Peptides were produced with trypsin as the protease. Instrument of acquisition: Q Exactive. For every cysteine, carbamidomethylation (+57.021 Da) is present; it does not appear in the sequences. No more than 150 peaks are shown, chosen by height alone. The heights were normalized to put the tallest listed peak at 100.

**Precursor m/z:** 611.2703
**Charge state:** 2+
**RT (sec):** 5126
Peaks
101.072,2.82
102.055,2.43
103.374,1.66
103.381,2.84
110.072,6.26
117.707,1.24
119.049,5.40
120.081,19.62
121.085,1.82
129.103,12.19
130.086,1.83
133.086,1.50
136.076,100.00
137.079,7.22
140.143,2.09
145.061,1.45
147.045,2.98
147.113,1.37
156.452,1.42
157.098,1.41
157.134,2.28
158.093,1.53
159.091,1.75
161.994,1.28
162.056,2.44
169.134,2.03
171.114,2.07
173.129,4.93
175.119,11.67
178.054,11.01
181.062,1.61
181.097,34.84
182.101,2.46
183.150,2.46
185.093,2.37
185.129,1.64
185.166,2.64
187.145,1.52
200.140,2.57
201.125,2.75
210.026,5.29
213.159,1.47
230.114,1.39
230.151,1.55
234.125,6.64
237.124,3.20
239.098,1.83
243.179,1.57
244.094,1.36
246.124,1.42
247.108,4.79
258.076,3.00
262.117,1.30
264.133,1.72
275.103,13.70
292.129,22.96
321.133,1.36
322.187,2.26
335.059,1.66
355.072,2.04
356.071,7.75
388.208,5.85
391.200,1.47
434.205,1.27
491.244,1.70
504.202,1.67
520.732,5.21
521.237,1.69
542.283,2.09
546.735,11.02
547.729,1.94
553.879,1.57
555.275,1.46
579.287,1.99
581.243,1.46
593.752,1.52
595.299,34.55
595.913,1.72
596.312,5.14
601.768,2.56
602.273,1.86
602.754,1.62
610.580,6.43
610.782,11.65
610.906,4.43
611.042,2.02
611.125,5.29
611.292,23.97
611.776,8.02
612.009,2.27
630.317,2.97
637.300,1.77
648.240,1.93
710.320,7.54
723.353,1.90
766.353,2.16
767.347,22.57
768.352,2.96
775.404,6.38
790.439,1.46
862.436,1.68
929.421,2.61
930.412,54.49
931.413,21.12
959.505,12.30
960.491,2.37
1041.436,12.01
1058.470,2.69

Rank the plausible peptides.
YQYGN[Deamidated]SWFR 99%

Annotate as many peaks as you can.
mz,ion
101.072,Imm-Q
120.081,Imm-F
121.085,Imm-F isotope
136.076,Imm-Y
137.079,Imm-Y isotope
158.093,y1-NH3+
159.091,Imm-W
175.119,y1+
264.133,a2+
275.103,b2-NH3+
292.129,b2+
322.187,y2+
491.244,y3-NH3+
520.732,y8-H2O++
521.237,y8-H2O++ isotope
595.299,y4+
602.754,prec-NH3++
710.320,y5+
767.347,y6+
768.352,y6+ isotope
930.412,y7+
931.413,y7+ isotope
1041.436,y8-NH3+
1058.470,y8+

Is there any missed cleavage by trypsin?
None were missed.

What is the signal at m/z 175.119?
Assignment for m/z 175.119: y1+, i.e. the last residue (R), charge 1+.